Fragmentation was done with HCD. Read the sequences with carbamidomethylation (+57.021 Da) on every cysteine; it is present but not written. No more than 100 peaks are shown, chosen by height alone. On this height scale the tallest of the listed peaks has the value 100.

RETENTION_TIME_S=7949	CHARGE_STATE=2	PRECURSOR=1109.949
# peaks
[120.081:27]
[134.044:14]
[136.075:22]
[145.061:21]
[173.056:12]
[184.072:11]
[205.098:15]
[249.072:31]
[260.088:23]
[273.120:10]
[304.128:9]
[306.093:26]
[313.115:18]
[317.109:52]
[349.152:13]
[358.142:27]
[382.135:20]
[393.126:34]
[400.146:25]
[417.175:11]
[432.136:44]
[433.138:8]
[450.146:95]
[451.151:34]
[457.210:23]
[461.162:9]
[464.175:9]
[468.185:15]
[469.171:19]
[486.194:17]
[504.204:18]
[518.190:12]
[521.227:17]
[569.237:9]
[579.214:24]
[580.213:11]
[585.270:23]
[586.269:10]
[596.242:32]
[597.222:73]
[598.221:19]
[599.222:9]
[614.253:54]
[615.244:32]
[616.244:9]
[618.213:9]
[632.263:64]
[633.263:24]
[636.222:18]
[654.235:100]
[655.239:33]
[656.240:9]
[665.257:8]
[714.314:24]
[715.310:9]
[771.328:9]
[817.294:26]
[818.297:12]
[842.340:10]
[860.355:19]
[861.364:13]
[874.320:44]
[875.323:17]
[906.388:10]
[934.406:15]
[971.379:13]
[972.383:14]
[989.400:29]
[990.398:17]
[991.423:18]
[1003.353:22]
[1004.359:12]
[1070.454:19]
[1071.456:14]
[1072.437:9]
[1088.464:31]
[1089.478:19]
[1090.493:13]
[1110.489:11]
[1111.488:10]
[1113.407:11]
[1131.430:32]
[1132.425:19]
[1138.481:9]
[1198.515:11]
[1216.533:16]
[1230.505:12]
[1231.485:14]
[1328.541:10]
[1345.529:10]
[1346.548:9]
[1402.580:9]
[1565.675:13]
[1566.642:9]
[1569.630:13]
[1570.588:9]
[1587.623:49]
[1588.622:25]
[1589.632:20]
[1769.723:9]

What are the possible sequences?
- QGSGSSQPMEVQEGYGFGSGDD (confidence 0.99)

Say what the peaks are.
y7 654.235, y5 450.146, y6 597.222, b7 632.263, b7-H2O 614.253, int GSGD 317.109, y15 1587.623, y9 874.320, y5-H2O 432.136, y5 13C 451.151, y4 393.126, y7 13C 655.239, b7-NH3 615.244, y11 1131.430, b11 1088.464, y2 249.072, b10 989.400, int PME 358.142, imm. F 120.081, y3 306.093, y8 817.294, b5-NH3 400.146, y15 13C 1588.622, int PMEVQE 714.314, b7 13C 633.263, int PMEV 457.210, int PMEVQ 585.270, int SGD 260.088, y10 1003.353, imm. Y 136.075, int GS 145.061, y15 13C2 1589.632, b11-H2O 1070.454, b9 860.355, y6 13C 598.221, y11 13C 1132.425, b6 504.204, y7-H2O 636.222, b4-NH3 313.115, b6-H2O 486.194, y9 13C 875.323, b10 13C 990.398, b12 1216.533, int GF 205.098, y1 134.044, b11-H2O 13C 1071.456, b10-NH3 972.383, y15-H2O 1569.630, int GFGS 349.152, b10-H2O 971.379, b9 13C 861.364, int GD 173.056, y8 13C 818.297, y12 1230.505, y10 13C 1004.359, b12-H2O 1198.515, b5 417.175, y11-H2O 1113.407, b9-H2O 842.340, b13-NH3 1328.541, b3 273.120, int PMEVQ 13C 586.269, y15-NH3 1570.588, b7-NH3 13C 616.244, y7 13C2 656.240, y6 13C2 599.222, b14 1402.580, b17 1769.723, y5-H2O 13C 433.138

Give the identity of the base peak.
m/z 654.235 corresponds to y7, i.e. the last 7 residues (GFGSGDD), charge 1+.

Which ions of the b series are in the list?
b3, b5, b6, b7, b9, b10, b11, b12, b14 and b17.

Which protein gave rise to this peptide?
Transcription intermediary factor 1-beta (TRIM28, Q13263), residues 435 to 456.